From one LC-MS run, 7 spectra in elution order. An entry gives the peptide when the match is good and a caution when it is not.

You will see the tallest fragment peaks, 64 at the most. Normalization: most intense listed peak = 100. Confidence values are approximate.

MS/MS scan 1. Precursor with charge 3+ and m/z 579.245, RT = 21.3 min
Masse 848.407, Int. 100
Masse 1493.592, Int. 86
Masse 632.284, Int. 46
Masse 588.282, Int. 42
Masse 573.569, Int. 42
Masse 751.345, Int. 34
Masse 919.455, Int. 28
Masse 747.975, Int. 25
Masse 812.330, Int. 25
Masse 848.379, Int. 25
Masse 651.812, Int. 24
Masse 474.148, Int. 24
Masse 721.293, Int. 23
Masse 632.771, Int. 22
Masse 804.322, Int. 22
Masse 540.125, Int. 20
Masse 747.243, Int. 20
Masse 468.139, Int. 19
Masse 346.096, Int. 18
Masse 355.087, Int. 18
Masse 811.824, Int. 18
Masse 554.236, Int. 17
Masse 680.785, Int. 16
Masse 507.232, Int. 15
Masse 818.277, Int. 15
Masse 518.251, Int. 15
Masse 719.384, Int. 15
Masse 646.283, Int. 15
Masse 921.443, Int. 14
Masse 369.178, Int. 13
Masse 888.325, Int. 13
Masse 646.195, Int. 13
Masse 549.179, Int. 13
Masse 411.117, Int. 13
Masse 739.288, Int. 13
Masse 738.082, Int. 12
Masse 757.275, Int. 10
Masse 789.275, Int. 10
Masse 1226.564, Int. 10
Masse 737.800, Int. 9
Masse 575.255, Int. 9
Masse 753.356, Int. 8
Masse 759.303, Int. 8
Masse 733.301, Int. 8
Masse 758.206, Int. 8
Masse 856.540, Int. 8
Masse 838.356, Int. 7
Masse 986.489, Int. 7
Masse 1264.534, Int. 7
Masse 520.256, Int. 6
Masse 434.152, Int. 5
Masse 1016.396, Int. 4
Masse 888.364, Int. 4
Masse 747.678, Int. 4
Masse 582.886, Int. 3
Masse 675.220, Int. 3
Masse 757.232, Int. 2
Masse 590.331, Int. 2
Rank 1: IEDDNDN[Deamidated]APYFEHR [85%]; or IEDDN[Deamidated]DNAPYFEHR [10%]
Modified residues: deamidation on N7
Theoretical neutral mass: 1734.7122 Da
Residues the ladder does not order: D6-N7, F11-R14
Peak annotations under the best match: EDDN internal at 474.148 | precursor-NH3(3+) at 573.569 | y9(2+) at 575.255 | y4 at 588.282 | y10(2+) at 632.284 | y11-H2O(2+) at 680.785 | y5 at 751.345 | y13(2+) at 811.824 | y13(2+) isotope at 812.330 | y6 at 848.407 | b8 at 888.325 | y7 at 919.455 | y12 at 1493.592

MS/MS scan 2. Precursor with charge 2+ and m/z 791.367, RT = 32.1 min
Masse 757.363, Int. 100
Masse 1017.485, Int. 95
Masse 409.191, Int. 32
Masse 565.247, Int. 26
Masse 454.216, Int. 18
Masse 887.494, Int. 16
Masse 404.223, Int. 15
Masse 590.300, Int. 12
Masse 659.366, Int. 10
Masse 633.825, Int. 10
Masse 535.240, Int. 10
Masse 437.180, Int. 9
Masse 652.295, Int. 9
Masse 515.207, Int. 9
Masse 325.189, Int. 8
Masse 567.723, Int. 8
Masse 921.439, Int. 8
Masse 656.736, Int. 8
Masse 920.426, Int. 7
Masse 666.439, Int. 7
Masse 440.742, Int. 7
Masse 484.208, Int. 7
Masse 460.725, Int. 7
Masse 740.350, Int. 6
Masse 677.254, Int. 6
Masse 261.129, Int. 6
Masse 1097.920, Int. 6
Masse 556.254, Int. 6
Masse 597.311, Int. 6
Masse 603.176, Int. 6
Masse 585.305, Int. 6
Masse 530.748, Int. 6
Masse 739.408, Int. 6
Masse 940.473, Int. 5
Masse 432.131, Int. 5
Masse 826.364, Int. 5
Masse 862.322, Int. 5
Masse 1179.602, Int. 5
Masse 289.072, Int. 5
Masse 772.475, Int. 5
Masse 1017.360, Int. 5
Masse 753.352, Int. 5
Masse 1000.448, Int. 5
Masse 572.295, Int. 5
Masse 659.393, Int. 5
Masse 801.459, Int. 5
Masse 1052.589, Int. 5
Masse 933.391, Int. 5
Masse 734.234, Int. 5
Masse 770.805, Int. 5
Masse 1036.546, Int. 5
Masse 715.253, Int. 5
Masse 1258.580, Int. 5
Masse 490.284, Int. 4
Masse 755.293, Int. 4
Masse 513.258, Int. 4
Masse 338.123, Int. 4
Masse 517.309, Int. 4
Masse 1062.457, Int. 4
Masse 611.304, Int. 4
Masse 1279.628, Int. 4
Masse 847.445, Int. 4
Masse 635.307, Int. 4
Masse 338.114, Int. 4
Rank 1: C[Carbamidomethyl]PPVQ[Ammonia-loss]PYPPC[Carbamidomethyl]QQK [40%]
Peak annotations: b4 at 454.216 | y7(2+) at 460.725 | y9-NH3(2+) at 556.254 | b5 at 565.247 | y6-NH3 at 740.350 | y6 at 757.363 | y7 at 920.426 | y8-NH3 at 1000.448 | y8 at 1017.485

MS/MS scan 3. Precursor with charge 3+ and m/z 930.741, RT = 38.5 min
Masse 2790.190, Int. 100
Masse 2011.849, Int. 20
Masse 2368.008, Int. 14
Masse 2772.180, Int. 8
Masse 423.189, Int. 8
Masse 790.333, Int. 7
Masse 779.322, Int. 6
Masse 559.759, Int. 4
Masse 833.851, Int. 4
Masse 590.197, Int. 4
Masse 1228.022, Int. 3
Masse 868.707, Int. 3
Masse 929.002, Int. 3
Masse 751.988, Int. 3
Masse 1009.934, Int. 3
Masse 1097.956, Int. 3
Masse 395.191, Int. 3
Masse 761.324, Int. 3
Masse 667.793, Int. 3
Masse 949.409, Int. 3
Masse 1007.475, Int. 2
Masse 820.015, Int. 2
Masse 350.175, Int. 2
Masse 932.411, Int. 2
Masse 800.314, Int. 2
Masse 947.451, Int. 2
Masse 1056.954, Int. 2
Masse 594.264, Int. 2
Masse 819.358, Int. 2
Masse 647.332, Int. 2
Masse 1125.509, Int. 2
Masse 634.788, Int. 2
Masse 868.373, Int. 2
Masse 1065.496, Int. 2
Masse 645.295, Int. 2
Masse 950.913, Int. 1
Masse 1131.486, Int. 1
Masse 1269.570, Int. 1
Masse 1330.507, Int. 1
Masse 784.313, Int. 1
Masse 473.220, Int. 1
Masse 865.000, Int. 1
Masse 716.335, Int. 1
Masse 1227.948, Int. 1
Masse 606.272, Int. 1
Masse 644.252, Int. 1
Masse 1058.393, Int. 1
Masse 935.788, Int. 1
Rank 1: TSFSPC[Carbamidomethyl]VPQ[Deamidated]C[Carbamidomethyl]QTQGSYGSFTEQHR [20%]; or TSFSPC[Carbamidomethyl]VPQC[Carbamidomethyl]QTQ[Deamidated]GSYGSFTEQHR [20%]; or TSFSPC[Carbamidomethyl]VPQC[Carbamidomethyl]Q[Deamidated]TQGSYGSFTEQHR [20%]
Peak annotations under the best match: a4 at 395.191 | b4 at 423.189 | y10(2+) at 606.272 | y11(2+) at 634.788 | b7-H2O at 761.324 | y16-NH3(2+) at 949.409 | y21(2+) at 1228.022 | y17 at 2011.849 | y20 at 2368.008 | precursor at 2790.190

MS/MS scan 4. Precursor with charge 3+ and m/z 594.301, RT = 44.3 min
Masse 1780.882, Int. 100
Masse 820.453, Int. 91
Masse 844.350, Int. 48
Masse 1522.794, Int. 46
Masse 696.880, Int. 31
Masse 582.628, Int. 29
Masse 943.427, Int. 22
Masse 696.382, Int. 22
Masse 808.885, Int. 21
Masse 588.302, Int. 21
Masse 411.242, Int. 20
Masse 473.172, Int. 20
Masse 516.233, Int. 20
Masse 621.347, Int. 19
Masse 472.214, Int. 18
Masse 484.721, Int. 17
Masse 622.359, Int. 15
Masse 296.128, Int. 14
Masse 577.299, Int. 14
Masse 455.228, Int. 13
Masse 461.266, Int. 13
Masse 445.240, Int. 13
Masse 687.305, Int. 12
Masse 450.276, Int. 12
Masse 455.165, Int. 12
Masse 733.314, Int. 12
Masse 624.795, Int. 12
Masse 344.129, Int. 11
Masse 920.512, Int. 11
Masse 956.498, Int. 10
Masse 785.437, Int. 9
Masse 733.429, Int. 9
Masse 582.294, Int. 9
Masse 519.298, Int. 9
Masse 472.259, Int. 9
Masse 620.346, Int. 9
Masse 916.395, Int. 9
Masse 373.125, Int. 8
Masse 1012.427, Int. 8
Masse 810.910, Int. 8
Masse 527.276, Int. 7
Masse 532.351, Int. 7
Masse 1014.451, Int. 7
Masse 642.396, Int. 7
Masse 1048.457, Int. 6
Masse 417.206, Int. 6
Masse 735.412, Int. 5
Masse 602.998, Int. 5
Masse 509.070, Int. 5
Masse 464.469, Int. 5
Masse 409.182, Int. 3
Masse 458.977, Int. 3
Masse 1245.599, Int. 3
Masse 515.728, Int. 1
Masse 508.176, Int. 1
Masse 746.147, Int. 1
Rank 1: EEMTKNQ[Deamidated]VSLTC[Carbamidomethyl]LVK [65%]; or EEMTKN[Deamidated]QVSLTC[Carbamidomethyl]LVK [25%]
Peak annotations under the best match: b8-H2O(2+) at 472.214 | b4-H2O at 473.172 | b9-H2O(2+) at 515.728 | y4 at 519.298 | precursor-H2O(3+) at 588.302 | y5 at 620.346 | y12(2+) at 696.382 | y12(2+) isotope at 696.880 | b6 at 733.314 | y6 at 733.429 | b14-H2O(2+) at 808.885 | y7 at 820.453 | b7-H2O at 844.350 | b8-H2O at 943.427 | b9 at 1048.457 | y13 at 1522.794 | precursor at 1780.882

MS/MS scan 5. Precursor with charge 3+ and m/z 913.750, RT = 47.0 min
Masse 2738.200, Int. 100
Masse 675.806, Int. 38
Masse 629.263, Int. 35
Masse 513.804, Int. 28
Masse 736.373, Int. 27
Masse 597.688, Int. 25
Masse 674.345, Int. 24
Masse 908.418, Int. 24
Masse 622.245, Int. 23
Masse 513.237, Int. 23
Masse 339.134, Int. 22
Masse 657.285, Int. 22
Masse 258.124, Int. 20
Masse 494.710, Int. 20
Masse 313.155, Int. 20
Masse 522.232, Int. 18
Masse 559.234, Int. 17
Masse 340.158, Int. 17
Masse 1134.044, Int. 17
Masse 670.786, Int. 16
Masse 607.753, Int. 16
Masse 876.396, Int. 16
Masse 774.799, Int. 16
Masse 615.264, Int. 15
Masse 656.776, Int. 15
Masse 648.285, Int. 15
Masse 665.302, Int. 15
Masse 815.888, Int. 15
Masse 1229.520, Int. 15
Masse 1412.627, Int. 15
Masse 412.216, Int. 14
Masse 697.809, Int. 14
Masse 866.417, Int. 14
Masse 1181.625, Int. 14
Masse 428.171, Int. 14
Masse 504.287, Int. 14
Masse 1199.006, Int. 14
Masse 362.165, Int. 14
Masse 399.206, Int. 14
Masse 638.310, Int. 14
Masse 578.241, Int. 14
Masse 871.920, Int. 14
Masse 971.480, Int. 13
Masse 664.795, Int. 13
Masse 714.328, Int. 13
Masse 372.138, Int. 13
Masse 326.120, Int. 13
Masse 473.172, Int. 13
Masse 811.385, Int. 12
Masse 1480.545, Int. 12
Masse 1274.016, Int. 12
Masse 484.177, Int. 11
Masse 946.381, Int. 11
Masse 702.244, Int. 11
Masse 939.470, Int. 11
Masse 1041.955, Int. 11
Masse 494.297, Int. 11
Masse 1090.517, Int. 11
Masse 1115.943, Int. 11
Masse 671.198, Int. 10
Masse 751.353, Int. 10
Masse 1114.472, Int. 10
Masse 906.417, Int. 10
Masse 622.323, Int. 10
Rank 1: C[Pyro-carbamidomethyl]VTEGQGDRQPTVVGEEWVDDHSR [40%]
Peak annotations: b3-H2O at 326.120 | y3 at 399.206 | b4 at 473.172 | y8(2+) at 522.232 | y9-NH3(2+) at 578.241 | y10(2+) at 615.264 | y5 at 629.263 | b12(2+) at 656.776 | y11(2+) at 664.795 | y11(2+) isotope at 665.302 | b13-NH3(2+) at 697.809 | y12(2+) at 714.328 | b10 at 1114.472 | y20(2+) at 1134.044 | y10 at 1229.520

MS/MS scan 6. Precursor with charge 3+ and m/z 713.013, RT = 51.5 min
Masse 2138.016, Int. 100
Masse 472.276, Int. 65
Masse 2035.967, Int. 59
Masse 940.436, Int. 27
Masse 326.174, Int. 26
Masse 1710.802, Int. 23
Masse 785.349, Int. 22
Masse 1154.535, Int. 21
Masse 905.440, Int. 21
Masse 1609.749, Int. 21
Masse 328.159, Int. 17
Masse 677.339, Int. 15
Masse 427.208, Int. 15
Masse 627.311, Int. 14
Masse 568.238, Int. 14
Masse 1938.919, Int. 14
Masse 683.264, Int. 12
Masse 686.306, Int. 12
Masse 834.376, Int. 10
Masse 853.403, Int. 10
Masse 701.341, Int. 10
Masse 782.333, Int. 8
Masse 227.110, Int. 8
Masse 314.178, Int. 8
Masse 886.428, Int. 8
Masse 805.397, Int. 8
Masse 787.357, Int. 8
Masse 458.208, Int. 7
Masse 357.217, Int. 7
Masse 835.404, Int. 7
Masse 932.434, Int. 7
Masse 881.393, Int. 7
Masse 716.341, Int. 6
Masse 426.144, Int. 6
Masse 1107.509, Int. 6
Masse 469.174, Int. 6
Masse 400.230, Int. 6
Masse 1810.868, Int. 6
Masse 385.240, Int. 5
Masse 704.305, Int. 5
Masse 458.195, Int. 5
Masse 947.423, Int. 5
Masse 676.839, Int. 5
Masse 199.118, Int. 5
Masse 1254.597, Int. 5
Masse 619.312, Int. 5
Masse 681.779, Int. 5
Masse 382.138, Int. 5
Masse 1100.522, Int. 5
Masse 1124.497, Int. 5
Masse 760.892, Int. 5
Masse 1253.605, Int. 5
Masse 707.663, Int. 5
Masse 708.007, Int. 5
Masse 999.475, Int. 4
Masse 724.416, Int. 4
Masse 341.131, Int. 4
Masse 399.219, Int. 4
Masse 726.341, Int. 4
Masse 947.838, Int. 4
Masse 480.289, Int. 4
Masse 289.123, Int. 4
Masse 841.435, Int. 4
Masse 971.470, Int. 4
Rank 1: no peptide assigned

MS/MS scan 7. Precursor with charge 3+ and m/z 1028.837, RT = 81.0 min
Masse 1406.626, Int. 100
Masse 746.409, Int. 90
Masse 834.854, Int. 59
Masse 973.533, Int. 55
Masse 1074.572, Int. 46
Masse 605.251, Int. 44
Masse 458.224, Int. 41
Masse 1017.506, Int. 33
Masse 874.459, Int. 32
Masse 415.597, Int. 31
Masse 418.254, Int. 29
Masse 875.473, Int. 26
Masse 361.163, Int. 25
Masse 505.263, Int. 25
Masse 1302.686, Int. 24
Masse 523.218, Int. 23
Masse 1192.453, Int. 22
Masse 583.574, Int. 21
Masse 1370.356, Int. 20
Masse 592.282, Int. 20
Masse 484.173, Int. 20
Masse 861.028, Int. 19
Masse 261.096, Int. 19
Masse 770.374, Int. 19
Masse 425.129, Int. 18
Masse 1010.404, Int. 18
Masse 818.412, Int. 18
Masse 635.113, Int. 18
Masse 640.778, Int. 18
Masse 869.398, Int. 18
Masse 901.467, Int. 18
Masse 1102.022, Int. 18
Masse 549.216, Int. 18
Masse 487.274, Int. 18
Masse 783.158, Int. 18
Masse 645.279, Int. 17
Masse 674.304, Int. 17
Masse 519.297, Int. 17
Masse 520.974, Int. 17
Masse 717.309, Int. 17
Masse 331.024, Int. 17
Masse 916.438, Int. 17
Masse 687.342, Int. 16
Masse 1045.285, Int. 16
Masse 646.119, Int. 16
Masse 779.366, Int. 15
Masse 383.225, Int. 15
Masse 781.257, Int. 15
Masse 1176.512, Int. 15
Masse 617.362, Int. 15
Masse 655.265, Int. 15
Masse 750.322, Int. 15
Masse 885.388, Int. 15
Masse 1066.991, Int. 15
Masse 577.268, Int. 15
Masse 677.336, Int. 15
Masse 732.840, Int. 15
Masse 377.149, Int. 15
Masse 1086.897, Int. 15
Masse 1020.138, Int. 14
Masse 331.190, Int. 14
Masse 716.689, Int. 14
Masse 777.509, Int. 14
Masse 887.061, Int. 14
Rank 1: EMQDQGENLYVVM[Oxidation]EVVETVQEVTLER isolated at M+1 [65%]; or EM[Oxidation]QDQGENLYVVMEVVETVQEVTLER isolated at M+1 [10%]
Peak annotations under the best match: ETVQ internal at 458.224 | y8(2+) at 487.274 | y5 at 617.362 | y6 at 746.409 | y7 at 874.459 | y8 at 973.533 | y9 at 1074.572 | y11 at 1302.686 | b12 at 1406.626

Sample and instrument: Digestion: trypsin. For these measurements the instrument was Q Exactive.